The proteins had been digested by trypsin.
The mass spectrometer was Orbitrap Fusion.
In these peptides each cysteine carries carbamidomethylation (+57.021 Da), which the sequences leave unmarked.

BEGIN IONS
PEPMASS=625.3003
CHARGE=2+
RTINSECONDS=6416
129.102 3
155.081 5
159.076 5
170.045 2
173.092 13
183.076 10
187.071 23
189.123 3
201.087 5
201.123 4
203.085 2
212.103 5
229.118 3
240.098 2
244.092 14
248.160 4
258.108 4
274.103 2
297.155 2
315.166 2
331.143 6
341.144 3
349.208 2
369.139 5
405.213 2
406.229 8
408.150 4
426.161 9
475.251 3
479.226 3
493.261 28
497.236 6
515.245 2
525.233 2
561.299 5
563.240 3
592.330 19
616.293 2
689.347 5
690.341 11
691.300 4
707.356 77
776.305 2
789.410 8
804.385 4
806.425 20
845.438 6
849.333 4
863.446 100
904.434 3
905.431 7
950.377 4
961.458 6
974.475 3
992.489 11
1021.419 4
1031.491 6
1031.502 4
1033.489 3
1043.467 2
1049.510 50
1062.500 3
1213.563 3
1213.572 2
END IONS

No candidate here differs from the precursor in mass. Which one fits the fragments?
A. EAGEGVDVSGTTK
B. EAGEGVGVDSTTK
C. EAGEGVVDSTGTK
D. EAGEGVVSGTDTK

A, which is EAGEGVDVSGTTK. b and y ion matches: 12 for A, 9 for B, 10 for C and 8 for D.

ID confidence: confident, 99%
Peak assignments: 129.10 y1-H2O; 159.08 int GT; 173.09 a2; 183.08 b2-H2O; 187.07 int GE; 201.09 b2; 240.10 b3-H2O; 244.09 int GEG; 248.16 y2; 258.11 b3; 349.21 y3; 369.14 b4-H2O; 406.23 y4; 426.16 b5-H2O; 475.25 y5-H2O; 493.26 y5; 525.23 b6-H2O; 592.33 y6; 616.29 precursor-H2O(2+); 689.35 y7-H2O; 707.36 y7; 806.43 y8; 845.44 y9-H2O; 863.45 y9; 974.48 y10-H2O; 992.49 y10; 1031.50 y11-H2O; 1049.51 y11